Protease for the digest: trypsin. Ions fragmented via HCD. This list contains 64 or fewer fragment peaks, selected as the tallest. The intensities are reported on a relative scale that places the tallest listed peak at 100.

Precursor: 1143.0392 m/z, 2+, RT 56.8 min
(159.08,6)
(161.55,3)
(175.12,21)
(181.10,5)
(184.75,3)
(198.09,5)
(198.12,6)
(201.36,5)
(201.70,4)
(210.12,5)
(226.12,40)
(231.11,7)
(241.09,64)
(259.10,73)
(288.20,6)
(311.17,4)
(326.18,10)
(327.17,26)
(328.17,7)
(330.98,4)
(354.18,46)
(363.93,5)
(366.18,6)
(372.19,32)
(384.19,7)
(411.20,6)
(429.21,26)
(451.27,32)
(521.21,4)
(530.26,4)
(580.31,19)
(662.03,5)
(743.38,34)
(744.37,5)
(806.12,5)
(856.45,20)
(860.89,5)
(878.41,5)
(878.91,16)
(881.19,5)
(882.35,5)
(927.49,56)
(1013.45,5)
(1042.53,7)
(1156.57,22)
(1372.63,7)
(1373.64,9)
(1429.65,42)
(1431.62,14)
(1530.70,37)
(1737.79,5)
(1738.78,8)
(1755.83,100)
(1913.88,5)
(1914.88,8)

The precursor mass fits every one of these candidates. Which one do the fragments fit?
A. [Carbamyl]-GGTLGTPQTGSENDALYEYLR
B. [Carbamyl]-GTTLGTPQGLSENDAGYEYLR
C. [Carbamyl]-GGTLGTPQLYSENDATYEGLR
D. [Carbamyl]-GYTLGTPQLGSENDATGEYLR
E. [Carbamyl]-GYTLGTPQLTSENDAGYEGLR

Answer: A

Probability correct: 0.99
Interpreted peaks: y15+ 1755.83, b3+ 259.10, b3-H2O+ 241.09, y7+ 927.49, b4-H2O+ 354.18, y12+ 1429.65, internal PQ 226.12, y13+ 1530.70, y5+ 743.38, b4+ 372.19, y3+ 451.27, internal TPQ 327.17, b5+ 429.21, y9+ 1156.57, y1+ 175.12, y6+ 856.45, y4+ 580.31, y11+ isotope 1373.64, y17+ isotope 1914.88, y15-NH3+ 1738.78, a3+ 231.11, y11+ 1372.63, y8+ 1042.53, internal GTPQ 384.19, b5-H2O+ 411.20, internal GT 159.08, internal PQ-CO 198.12, y2+ 288.20, y15++ 878.41, y17+ 1913.88, y15-H2O+ 1737.79, b6+ 530.26